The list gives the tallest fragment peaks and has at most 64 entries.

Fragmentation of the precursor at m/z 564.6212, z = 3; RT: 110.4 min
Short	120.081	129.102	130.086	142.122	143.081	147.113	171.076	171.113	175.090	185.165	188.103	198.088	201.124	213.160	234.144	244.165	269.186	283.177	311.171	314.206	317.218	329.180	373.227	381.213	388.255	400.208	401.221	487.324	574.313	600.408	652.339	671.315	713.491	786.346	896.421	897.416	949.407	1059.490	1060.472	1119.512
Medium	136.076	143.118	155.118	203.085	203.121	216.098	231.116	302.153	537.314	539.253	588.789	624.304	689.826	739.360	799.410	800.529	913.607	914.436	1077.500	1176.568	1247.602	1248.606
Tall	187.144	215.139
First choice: TLVMAVYDFDRFSK (0.99)
Modifications: none | Formula: C78H118N18O22S | Mass error: +1.7 ppm | Explained intensity: 79% | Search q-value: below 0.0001 | Protein match: Synaptotagmin-1 (Syt1, P46096) | Protein positions: 223-236 | Organism: Mus musculus
Peak identities: imm F = 120.081, y(1)-H2O+ = 129.102, y(1)-NH3+ = 130.086, imm Y = 136.076, AV-CO internal = 143.118, y(1)+ = 147.113, AV internal = 171.113, MA-CO internal = 175.090, LV-CO internal = 185.165, a(2)+ = 187.144, MA internal = 203.085, VM-CO internal = 203.121, LV internal = 213.160, b(2)+ = 215.139, VM internal = 231.116, y(2)+ = 234.144, VMA internal = 302.153, b(3)+ = 314.206, y(3)+ = 381.213, y(6)++ = 400.208, VMAV internal = 401.221, y(4)+ = 537.314, y(8)++ = 539.253, y(9)++ = 588.789, y(10)++ = 624.304, y(5)+ = 652.339, y(11)++ = 689.826, y(12)++ = 739.360, y(6)+ = 799.410, y(7)-H2O+ = 896.421, y(7)-NH3+ = 897.416, y(7)+ = 914.436, y(8)-H2O+ = 1059.490, y(8)-NH3+ = 1060.472, y(8)+ = 1077.500, y(9)+ = 1176.568, y(10)+ = 1247.602, y(10)+ 13C = 1248.606

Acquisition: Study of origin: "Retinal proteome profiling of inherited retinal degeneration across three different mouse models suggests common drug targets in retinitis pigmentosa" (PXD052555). The biological source of the sample is Mus musculus. The sample: material: retina; genotype: wild type; health: healthy; time: postnatal day 38; setting: dark rearing to postnatal day 28, then cyclic light rearing for 9 days; sex: female. The protein sample was treated with trypsin for digestion. Recorded with HCD fragmentation (instrument: Q Exactive).